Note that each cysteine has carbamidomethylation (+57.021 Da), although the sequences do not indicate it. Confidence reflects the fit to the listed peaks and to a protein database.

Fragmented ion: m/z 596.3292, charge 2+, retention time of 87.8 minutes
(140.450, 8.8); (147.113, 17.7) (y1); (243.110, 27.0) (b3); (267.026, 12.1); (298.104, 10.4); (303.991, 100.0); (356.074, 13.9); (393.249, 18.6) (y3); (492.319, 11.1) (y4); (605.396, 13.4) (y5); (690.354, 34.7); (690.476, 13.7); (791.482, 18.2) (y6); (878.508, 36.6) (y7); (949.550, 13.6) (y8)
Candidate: AGNASWIVVFK
P(correct): 99%
Could also be: none
Elemental formula: C57H86N14O14
Precursor error: -0.8 ppm
Bonds covered: 7 of 10
Neutral mass: 1190.644 Da

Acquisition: Taxonomy: Danio rerio. Digestion: trypsin. Fragmentation: HCD; instrument: Q Exactive HF.